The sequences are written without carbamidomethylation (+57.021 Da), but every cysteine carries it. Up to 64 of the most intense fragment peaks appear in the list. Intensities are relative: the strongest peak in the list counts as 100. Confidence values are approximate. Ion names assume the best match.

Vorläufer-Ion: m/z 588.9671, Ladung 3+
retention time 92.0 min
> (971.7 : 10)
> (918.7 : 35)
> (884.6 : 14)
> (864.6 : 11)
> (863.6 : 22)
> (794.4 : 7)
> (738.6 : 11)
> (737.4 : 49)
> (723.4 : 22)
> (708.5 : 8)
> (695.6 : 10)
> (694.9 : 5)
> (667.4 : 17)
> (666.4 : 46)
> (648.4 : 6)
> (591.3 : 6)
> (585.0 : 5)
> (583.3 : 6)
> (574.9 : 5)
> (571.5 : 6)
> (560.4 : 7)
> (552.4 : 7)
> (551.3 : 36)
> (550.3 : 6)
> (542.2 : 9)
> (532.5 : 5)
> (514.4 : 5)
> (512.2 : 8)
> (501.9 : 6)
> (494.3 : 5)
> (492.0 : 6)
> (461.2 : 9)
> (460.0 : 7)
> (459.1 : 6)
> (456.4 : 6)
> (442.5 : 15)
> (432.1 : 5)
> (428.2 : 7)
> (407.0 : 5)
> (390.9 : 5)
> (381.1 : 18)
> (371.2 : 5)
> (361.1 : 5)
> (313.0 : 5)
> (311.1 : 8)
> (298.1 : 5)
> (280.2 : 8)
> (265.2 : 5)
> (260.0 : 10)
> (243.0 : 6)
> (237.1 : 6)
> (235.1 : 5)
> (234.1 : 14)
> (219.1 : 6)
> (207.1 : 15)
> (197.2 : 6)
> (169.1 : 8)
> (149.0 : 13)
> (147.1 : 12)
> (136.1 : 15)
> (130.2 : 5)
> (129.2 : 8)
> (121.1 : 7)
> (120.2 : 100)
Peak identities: 147.1 (y1); 234.1 (y2); 381.1 (y3); 494.3 (y4); 551.3 (y5); 666.4 (y6); 737.4 (y7); 884.6 (y8); 197.2 (b2); 560.4 (b5); 723.4 (b6); 794.4 (b7); 550.3 (b10++); 129.2 (y1-H2O); 648.4 (y6-H2O); 542.2 (b5-H2O); 169.1 (a2); 120.2 (imm(F)); 136.1 (imm(Y)); 552.4 (y5 M+1); 667.4 (y6 M+1); 738.6 (y7 M+1)
Peptide matches:
  VPVTYYASFADGLFSK (confident)
Mods: none
Theoretical neutral mass: 1763.8770 Da
Error: +1.4 ppm
Intensity explained: 55%
Cleavages seen: 12 of 15
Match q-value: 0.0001
Protein's organism: Methylorubrum extorquens

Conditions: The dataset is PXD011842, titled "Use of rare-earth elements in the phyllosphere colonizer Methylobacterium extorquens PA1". This one is from Methylorubrum extorquens PA1. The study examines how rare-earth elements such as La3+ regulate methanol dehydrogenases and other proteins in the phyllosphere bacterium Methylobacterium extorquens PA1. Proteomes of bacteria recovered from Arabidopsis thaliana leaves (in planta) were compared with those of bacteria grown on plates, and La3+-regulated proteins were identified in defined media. Sample details: strain: PA1; material: bacterial cells. Protein cleavage by trypsin. The instrument was Orbitrap Fusion, and the fragmentation method was HCD. The fragment scans are low resolution (about ±0.5 m/z).